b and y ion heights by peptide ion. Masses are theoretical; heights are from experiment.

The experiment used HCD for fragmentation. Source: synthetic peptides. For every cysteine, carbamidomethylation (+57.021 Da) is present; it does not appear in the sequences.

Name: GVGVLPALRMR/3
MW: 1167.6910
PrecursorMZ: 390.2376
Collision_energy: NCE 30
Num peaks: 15
157.097 19 b2
175.119 5 y1
214.119 3 b3
306.159 2 y2
323.694 1 y5 2+
372.221 37 y6 2+
428.763 24 y7 2+
478.297 4 y8 2+
497.797 1 b10 2+
506.808 100 y9 2+
575.345 1 y4
646.382 2 y5
707.445 2 b8
743.435 21 y6
856.519 3 y7

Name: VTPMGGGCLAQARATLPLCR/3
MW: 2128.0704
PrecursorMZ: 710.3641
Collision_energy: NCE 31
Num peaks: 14
175.119 11 y1
201.123 21 b2
298.176 1 b3
529.300 2 y9 2+
545.286 3 y4
593.330 2 y10 2+
628.848 5 y11 2+
685.390 4 y12 2+
765.406 4 y13 2+
793.916 9 y14 2+
822.427 18 y15 2+
850.938 100 y16 2+
916.458 43 y17 2+
964.984 41 y18 2+

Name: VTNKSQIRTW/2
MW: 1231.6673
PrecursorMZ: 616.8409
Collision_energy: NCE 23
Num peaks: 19
201.123 10 b2
306.145 9 y2
315.166 8 b3
443.261 19 b4
459.761 12 y7 2+
462.246 23 y3
464.272 11 b8 2+
514.796 17 b9 2+
516.783 74 y8 2+
530.293 10 b5
567.307 54 y9 2+
575.330 17 y4
658.352 9 b6
703.389 19 y5
771.436 13 b7
790.421 100 y6
918.516 17 y7
927.537 11 b8
1032.558 19 y8

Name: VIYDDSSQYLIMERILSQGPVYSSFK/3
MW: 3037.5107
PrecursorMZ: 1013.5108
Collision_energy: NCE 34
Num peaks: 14
147.113 22 y1
213.160 35 b2
294.181 23 y2
381.213 31 y3
468.245 27 y4
631.309 25 y5
827.430 8 y7
871.451 10 y15 2+
884.451 18 y8
1012.510 6 y9
1014.011 100 b17 2+
1099.542 7 y10
1413.686 6 y24 2+
1481.811 5 y13

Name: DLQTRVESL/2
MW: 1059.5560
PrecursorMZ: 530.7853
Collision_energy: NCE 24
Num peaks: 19
132.102 26 y1
219.134 86 y2
229.118 50 b2
307.666 2 b5 2+
348.177 7 y3
357.177 14 b3
416.730 36 y7 2+
421.722 7 b7 2+
447.245 6 y4
458.225 5 b4
465.238 19 b8 2+
473.272 5 y8 2+
603.346 16 y5
614.326 23 b5
704.394 81 y6
713.394 25 b6
832.452 100 y7
842.437 97 b7
929.469 34 b8

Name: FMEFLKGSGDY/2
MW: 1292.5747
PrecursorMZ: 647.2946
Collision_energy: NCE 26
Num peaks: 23
182.081 20 y1
279.116 40 b2
297.108 5 y2
354.130 2 y3
408.159 24 b3
441.162 1 y4
498.183 5 y5
499.244 1 b9 2+
508.240 1 y9 2+
555.227 7 b4
556.758 5 b10 2+
573.760 7 y10 2+
626.278 22 y6
668.311 5 b5
739.362 24 y7
796.406 1 b6
853.428 1 b7
886.430 43 y8
940.460 4 b8
997.481 15 b9
1015.473 100 y9
1112.508 17 b10
1146.514 13 y10

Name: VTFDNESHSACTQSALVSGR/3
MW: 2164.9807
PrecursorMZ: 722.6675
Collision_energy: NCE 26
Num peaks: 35
175.119 1 y1
201.123 35 b2
232.140 4 y2
266.166 1 y5 2+
319.172 21 y3
345.201 1 y7 2+
409.230 1 y8 2+
418.241 29 y4
459.754 1 y9 2+
463.219 5 b4
531.325 33 y5
539.769 4 y10 2+
544.736 1 b10 2+
602.362 27 y6
624.751 6 b11 2+
675.275 4 b12 2+
687.333 4 y13 2+
689.394 60 y7
730.849 8 y14 2+
739.304 8 b13 2+
782.820 9 b14 2+
795.370 4 y15 2+
817.453 14 y8
852.392 13 y16 2+
874.881 4 b16 2+
909.905 30 y17 2+
918.500 11 y9
983.440 100 y18 2+
1017.427 1 b9
1033.964 26 y19 2+
1078.531 6 y10
1088.464 8 b10
1236.600 3 y12
1248.495 4 b11
1349.543 3 b12